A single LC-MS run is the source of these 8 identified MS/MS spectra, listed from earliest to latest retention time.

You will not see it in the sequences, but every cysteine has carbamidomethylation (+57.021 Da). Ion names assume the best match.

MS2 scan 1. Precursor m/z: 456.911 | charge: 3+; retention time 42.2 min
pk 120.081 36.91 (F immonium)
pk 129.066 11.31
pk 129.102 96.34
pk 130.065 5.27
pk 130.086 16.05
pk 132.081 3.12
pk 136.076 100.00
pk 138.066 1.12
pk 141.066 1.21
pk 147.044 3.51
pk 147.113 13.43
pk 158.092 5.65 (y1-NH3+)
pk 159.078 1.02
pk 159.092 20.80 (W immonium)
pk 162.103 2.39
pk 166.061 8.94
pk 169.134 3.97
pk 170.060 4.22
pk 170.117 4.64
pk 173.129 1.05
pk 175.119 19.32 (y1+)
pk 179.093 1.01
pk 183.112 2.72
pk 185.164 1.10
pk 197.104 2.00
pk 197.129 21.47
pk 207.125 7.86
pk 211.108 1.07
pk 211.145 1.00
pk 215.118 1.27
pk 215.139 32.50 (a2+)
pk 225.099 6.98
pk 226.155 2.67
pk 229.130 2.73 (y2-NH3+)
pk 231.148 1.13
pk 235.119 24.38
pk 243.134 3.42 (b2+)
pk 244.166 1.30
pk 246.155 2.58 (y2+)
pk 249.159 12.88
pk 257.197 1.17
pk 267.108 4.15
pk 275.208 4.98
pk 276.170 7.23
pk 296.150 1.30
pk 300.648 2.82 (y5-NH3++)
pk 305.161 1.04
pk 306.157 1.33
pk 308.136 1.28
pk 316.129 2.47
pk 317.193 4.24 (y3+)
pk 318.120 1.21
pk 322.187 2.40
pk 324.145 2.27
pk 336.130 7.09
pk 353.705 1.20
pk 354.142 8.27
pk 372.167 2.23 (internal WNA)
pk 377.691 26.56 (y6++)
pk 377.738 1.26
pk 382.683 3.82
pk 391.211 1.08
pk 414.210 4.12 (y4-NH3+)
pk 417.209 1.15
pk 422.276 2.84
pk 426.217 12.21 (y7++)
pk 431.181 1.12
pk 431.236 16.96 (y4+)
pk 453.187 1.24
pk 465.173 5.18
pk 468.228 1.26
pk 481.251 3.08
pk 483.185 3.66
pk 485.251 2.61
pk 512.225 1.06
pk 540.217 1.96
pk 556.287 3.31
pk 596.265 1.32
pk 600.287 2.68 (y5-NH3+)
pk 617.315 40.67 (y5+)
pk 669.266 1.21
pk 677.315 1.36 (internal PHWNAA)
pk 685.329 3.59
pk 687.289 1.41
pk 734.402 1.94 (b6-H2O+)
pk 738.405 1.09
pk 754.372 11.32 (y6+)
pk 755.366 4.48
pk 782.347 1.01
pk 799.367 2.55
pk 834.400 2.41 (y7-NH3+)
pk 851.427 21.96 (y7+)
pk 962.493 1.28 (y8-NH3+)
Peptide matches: {"EIFKPHWNAAR": "near certain, 99%"}
Modified residues: none; Elemental formula: C64H93N19O15; Share of listed intensity explained: 37%

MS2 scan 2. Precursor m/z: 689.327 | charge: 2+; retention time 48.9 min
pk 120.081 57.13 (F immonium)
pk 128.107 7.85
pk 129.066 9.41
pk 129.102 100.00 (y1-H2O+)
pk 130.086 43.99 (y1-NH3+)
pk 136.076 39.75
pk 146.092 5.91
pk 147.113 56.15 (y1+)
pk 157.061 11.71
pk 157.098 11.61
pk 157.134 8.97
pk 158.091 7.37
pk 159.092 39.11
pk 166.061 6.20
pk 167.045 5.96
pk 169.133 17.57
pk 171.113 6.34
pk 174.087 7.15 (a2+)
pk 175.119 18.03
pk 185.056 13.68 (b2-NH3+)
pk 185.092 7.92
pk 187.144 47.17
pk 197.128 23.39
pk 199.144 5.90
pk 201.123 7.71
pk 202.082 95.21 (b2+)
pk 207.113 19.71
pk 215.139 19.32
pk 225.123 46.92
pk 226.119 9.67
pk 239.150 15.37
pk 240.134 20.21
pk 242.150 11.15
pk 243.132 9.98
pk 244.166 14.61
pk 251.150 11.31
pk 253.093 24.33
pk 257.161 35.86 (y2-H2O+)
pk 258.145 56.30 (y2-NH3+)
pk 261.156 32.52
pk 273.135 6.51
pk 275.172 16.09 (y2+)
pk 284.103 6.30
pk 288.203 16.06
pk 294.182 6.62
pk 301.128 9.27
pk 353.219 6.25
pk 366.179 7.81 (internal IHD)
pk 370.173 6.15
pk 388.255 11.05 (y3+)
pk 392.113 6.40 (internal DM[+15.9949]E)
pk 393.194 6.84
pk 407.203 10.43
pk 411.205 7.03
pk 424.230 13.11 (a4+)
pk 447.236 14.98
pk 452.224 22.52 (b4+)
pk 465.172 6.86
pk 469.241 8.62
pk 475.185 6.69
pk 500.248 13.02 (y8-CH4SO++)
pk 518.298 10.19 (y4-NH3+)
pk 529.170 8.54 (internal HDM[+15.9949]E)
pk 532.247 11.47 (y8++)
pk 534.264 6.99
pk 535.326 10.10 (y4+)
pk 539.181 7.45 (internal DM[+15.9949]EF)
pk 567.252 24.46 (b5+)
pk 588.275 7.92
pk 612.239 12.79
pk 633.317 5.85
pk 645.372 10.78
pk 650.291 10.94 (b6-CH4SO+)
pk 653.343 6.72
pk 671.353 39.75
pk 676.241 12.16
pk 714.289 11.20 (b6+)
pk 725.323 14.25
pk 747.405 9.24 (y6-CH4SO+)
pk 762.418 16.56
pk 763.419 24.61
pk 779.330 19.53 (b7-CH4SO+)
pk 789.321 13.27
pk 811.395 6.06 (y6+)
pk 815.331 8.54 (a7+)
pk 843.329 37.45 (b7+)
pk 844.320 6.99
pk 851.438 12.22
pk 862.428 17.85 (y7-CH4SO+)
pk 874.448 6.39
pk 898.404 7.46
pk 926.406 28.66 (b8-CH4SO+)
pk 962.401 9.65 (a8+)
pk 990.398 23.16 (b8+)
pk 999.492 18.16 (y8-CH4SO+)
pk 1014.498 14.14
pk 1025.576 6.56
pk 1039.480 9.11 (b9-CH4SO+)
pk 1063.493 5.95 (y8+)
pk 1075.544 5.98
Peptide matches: {"SNIHDM[+15.9949]EFLQK": "near certain, 99%"}
Modified residues: oxidation on M6; Elemental formula: C59H92N16O20S; Share of listed intensity explained: 49%

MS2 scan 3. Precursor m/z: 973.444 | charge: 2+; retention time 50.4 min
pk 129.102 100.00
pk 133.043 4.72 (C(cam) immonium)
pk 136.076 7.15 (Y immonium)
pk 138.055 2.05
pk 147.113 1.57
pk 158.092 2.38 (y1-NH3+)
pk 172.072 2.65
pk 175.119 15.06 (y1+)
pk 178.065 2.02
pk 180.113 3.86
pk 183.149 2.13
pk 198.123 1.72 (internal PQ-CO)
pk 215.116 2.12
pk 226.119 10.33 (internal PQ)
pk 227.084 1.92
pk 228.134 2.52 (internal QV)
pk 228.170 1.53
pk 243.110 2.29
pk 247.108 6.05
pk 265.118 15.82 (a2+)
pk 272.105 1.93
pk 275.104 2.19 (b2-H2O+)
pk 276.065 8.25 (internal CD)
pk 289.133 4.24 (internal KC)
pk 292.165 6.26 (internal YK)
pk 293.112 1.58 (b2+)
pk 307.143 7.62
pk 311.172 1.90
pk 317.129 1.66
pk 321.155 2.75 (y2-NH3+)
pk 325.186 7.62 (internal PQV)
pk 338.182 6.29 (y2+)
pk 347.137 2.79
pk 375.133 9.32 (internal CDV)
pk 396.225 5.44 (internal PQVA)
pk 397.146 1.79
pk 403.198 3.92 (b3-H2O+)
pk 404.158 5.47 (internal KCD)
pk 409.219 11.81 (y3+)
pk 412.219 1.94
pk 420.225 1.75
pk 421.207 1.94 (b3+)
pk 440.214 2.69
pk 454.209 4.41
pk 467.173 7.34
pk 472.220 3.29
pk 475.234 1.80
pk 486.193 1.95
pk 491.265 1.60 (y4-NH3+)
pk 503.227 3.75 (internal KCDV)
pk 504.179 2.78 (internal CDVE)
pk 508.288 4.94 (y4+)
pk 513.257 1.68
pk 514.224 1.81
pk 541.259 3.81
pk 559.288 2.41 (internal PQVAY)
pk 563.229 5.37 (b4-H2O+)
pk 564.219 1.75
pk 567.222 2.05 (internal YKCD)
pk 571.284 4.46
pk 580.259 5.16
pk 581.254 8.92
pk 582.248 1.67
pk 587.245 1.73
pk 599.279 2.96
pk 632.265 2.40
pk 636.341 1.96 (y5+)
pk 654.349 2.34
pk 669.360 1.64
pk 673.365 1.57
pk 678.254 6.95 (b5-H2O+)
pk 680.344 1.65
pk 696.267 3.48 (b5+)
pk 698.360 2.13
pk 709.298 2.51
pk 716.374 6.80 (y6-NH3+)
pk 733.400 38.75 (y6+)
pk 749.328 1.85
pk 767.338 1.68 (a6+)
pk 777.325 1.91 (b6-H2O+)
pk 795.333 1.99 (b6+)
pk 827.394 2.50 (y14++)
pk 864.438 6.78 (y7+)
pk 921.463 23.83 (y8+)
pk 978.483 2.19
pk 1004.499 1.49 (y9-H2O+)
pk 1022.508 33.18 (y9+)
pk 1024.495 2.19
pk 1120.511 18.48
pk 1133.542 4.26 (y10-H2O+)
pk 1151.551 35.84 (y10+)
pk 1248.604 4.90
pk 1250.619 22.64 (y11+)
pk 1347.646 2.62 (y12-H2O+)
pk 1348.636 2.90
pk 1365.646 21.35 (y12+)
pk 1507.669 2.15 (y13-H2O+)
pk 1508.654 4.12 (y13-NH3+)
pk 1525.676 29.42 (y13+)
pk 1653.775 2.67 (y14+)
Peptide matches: {"EYKCDVETGMPQVAYR": "near certain, 99%"}
Modified residues: only the fixed ones; Elemental formula: C83H128N22O28S2; Share of listed intensity explained: 62%

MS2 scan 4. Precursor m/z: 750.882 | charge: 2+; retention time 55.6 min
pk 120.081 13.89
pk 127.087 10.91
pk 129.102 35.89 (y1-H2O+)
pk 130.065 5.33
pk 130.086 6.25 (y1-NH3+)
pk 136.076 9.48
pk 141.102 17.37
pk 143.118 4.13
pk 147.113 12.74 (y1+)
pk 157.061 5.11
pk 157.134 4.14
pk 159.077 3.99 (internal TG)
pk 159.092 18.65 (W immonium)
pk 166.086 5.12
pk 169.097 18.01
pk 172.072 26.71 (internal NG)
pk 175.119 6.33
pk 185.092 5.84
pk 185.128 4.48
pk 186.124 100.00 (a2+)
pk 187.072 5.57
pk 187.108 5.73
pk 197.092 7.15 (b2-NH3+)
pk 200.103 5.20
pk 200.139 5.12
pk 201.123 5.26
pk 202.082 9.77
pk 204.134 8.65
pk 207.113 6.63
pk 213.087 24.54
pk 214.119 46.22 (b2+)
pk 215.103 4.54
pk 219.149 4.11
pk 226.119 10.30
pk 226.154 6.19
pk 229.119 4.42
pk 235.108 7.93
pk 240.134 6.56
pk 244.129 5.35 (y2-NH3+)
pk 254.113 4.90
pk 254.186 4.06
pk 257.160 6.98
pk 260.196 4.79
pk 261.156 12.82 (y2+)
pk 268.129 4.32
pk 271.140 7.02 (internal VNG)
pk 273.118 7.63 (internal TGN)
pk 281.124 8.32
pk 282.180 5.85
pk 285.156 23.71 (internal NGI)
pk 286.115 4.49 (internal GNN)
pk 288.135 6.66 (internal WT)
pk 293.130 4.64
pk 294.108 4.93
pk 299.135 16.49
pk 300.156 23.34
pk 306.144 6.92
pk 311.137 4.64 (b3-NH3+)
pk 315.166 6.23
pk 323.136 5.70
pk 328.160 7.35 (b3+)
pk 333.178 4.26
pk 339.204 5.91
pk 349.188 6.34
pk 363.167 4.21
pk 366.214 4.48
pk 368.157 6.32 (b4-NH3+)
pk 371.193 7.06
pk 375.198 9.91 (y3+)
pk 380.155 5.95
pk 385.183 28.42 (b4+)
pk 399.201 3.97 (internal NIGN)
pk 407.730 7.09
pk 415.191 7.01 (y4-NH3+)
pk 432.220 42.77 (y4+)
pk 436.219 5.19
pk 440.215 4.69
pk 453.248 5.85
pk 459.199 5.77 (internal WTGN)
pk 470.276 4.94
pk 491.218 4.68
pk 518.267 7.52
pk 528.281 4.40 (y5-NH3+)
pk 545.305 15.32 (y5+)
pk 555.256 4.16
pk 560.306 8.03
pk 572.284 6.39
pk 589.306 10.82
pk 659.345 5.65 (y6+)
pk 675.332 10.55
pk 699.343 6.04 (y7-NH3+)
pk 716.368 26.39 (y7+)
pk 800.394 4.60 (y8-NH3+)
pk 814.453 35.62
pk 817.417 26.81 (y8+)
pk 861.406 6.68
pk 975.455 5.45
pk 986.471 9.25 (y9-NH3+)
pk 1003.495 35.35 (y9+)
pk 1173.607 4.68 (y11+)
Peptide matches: {"NVNGIWTGNIGNNK": "near certain, 99%"}
Modified residues: none; Elemental formula: C64H101N21O21; Share of listed intensity explained: 54%

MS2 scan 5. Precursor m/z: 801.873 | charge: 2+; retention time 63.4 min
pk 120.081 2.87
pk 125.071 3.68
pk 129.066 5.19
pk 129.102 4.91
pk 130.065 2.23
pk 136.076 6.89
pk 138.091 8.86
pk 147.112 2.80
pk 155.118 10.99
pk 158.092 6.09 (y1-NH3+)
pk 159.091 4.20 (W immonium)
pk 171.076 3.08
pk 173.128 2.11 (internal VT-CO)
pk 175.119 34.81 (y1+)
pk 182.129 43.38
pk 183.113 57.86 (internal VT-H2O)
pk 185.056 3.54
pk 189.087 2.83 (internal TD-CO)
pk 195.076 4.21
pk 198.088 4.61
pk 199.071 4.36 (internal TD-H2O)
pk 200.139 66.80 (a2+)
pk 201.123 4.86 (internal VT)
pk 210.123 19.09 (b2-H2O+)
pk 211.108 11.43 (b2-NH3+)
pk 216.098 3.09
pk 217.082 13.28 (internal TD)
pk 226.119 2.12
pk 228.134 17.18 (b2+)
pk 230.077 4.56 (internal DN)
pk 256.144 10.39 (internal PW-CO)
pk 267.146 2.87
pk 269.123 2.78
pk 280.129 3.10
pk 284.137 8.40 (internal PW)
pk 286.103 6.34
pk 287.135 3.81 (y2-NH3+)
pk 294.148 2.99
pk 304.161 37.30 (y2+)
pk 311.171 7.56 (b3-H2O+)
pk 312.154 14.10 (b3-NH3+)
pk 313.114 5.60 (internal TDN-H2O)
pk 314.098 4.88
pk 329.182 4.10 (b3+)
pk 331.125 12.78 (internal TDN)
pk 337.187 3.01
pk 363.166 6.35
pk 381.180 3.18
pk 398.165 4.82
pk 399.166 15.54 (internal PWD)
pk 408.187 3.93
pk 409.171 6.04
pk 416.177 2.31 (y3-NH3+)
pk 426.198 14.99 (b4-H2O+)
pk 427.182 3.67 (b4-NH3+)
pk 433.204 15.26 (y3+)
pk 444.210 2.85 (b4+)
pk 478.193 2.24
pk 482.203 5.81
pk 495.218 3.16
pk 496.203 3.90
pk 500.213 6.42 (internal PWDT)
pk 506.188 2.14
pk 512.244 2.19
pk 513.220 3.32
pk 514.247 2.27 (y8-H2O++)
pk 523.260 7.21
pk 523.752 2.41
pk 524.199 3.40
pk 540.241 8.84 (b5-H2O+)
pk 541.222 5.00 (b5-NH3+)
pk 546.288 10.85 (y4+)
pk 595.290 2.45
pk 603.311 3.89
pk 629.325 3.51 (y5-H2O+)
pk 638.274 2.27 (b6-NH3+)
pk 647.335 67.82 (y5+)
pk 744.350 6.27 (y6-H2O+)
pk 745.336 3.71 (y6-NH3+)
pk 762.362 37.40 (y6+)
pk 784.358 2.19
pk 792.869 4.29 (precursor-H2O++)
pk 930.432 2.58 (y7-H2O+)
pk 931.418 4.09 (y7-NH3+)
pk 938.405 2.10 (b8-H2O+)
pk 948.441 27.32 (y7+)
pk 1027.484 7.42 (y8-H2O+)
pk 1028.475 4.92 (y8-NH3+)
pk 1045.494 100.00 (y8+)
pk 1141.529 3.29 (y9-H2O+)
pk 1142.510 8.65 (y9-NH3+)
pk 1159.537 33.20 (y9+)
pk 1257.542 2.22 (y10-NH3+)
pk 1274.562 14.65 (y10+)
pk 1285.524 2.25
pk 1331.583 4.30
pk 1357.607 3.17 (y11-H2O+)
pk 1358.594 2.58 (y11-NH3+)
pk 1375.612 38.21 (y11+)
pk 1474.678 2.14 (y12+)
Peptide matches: {"QVTDNPWDTIEER": "near certain, 99%"}
Modified residues: none; Elemental formula: C68H103N19O26; Share of listed intensity explained: 79%

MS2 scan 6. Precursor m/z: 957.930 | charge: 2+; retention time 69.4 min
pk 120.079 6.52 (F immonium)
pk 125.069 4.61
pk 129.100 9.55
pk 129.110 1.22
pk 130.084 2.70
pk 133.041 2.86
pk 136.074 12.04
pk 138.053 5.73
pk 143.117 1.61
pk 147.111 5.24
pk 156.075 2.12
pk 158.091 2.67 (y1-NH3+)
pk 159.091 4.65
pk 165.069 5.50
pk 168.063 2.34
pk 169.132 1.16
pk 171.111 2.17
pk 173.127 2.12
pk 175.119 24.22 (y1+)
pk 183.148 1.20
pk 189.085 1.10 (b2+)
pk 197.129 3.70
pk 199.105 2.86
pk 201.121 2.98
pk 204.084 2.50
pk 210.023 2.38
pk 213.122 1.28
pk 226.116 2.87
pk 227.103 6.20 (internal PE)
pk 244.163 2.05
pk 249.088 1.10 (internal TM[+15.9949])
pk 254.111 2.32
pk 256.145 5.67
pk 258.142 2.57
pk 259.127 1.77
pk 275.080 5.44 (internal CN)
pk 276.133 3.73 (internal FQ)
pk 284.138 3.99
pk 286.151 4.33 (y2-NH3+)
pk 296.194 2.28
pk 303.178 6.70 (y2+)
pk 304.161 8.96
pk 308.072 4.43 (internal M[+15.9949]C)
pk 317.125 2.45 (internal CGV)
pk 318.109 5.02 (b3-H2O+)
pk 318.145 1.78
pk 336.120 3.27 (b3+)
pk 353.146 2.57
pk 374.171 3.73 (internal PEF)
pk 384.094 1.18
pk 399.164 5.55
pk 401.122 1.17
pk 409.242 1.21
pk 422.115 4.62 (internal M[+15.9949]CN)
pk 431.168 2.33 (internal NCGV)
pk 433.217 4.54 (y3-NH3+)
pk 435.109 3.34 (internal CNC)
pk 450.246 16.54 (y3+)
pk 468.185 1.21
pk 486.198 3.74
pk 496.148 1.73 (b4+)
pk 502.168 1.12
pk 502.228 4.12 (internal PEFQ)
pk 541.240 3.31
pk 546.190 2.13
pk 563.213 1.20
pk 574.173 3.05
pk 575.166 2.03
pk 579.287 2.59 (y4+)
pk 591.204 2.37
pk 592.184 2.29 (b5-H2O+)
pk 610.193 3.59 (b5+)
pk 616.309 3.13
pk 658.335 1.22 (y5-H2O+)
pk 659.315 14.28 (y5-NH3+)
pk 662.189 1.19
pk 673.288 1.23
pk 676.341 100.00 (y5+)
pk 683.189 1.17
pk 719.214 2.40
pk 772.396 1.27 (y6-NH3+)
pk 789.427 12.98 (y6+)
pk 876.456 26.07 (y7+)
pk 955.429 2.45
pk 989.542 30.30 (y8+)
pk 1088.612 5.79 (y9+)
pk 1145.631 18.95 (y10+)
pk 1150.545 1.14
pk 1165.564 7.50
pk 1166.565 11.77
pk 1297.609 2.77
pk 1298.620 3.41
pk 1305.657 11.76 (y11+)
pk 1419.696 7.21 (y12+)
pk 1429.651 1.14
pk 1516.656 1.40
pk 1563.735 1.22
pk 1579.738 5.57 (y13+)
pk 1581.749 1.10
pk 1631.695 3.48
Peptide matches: {"STM[+15.9949]CNCGVLSIPEFQR": "near certain, 99%"}
Modified residues: oxidation on M3; Elemental formula: C78H127N23O27S3; Share of listed intensity explained: 65%

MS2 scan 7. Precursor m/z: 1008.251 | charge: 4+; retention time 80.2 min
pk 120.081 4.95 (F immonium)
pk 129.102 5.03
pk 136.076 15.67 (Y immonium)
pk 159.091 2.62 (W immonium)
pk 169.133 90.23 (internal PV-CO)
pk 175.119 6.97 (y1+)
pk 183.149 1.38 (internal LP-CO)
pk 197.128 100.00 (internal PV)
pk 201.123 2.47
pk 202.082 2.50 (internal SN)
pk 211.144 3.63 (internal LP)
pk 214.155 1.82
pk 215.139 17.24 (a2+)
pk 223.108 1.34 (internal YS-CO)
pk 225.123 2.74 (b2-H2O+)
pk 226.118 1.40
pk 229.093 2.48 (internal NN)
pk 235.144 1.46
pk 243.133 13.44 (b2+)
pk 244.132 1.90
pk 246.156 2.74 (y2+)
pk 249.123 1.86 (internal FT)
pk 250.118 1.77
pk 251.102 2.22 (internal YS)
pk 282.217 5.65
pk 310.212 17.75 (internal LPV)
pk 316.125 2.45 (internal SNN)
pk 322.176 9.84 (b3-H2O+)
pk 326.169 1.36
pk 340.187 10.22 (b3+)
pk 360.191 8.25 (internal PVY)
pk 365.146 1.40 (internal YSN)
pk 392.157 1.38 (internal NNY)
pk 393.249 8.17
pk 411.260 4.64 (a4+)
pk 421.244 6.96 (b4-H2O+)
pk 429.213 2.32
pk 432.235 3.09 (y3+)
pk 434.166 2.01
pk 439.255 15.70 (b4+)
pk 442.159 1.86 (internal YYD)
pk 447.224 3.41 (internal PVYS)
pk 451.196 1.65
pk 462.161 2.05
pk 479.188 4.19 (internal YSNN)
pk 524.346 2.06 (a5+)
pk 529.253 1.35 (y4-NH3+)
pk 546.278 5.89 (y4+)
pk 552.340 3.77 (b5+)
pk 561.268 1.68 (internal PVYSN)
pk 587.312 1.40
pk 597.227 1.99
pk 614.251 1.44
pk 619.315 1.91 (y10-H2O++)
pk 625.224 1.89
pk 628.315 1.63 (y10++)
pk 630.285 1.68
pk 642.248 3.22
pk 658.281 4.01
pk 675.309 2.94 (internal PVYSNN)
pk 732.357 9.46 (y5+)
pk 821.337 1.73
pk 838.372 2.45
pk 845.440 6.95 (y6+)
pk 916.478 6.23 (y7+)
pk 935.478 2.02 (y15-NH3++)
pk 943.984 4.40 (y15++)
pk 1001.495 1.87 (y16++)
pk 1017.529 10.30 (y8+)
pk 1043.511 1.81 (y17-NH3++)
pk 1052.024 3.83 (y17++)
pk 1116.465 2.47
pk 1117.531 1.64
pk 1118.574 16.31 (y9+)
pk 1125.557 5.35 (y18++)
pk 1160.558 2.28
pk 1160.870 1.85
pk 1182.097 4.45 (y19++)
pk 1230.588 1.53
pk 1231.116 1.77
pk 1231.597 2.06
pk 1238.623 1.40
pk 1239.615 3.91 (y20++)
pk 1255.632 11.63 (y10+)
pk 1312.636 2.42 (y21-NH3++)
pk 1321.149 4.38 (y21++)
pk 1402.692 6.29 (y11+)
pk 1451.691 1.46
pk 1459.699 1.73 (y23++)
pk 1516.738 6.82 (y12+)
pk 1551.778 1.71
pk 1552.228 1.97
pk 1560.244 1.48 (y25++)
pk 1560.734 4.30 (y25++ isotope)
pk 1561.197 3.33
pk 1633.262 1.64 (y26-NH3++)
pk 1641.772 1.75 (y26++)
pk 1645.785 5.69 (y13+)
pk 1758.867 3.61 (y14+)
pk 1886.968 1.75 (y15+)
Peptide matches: {"ELPVIPVYSNNYYDLFTDKLENFHTTALWNWAR": "near certain, 99%"}
Modified residues: none; Elemental formula: C190H269N45O53; Share of listed intensity explained: 86%

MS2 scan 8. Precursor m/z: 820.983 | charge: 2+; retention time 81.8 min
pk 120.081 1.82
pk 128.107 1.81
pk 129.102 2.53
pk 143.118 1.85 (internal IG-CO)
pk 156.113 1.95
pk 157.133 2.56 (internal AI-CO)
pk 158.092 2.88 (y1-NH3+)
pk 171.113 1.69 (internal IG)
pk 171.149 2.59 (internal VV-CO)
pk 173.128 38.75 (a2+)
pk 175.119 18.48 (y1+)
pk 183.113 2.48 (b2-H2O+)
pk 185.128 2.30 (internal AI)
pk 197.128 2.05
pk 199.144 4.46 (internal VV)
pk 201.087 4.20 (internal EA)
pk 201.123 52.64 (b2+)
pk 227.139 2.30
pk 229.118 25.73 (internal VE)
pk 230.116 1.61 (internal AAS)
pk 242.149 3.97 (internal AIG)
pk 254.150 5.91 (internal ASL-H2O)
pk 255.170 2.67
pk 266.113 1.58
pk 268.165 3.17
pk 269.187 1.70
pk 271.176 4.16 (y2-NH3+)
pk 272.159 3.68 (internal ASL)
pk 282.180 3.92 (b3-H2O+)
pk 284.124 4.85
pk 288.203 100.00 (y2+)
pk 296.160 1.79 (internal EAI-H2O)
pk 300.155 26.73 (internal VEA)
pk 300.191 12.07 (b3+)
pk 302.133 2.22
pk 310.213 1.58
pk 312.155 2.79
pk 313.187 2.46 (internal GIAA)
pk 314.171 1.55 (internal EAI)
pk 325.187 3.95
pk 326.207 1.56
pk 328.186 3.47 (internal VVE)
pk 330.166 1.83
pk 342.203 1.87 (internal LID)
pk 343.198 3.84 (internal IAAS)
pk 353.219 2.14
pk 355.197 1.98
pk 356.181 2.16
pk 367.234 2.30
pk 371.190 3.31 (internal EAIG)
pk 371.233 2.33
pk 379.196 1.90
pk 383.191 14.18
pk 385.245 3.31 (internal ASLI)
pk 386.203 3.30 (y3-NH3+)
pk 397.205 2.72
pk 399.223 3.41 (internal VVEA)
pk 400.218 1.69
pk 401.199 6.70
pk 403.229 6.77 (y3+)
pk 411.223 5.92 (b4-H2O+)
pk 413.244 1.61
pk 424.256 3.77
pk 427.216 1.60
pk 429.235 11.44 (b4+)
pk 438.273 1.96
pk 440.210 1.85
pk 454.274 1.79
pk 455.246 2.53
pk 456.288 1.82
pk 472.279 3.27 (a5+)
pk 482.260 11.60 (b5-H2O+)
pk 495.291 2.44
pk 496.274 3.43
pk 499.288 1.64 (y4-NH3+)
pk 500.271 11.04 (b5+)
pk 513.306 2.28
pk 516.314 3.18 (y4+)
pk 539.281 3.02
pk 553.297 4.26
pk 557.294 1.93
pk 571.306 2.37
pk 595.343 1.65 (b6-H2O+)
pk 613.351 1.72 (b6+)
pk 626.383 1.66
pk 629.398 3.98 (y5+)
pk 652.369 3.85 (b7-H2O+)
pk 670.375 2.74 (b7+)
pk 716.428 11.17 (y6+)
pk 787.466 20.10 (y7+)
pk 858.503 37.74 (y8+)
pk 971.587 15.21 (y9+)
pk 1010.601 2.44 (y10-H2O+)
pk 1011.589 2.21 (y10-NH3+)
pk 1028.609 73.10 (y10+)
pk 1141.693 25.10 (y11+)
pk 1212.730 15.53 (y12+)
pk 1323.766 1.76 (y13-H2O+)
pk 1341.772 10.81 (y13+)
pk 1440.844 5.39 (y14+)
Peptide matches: {"TVVEAIGIAASLIDLR": "near certain, 99%"}
Modified residues: none; Elemental formula: C73H129N19O23; Share of listed intensity explained: 85%

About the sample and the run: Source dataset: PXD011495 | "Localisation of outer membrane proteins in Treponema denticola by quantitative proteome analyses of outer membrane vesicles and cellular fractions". Taxonomy: Treponema denticola ATCC 35405. Sample details: strain: ATCC 35405. Peptides were produced with trypsin as the protease. The instrument in this experiment was Q Exactive.